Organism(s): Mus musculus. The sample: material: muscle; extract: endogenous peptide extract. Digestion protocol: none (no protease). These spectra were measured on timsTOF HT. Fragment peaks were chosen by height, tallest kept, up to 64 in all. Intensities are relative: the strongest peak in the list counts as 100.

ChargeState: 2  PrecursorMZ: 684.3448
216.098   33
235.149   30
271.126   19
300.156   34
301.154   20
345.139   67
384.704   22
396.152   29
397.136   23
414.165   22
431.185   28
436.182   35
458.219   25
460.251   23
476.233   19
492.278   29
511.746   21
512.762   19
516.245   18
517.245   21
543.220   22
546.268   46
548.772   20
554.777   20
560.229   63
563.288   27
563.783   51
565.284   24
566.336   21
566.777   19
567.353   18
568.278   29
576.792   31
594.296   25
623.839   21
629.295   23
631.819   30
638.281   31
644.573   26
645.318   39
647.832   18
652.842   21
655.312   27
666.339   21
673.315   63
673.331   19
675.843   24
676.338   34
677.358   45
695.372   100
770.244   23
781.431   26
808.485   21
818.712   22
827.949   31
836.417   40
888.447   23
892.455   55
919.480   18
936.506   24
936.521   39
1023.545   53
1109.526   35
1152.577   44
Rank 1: SQESQIKSYGQL [0.99]
Elemental formula: C58H94N16O22; Monoisotopic mass: 1366.6729 Da; Precursor error: +1.6 ppm; Cleavages seen: 7 of 11
Ions assigned: 216.098 -> b2, 300.156 -> y3-NH3, 345.139 -> b3, 414.165 -> b4-H2O, 436.182 -> SYGQ internal, 460.251 -> y8-NH3++, 492.278 -> IKSY internal, 517.245 -> b9-H2O++, 554.777 -> b10++, 560.229 -> b5, 568.278 -> y10-NH3++, 576.792 -> y10++, 631.819 -> y11-H2O++, 645.318 -> a6, 655.312 -> b6-H2O, 673.315 -> b6, 675.843 -> parent-NH3++, 677.358 -> y6-H2O, 695.372 -> y6, 888.447 -> b8, 919.480 -> y8-NH3, 936.521 -> y8, 1023.545 -> y9, 1152.577 -> y10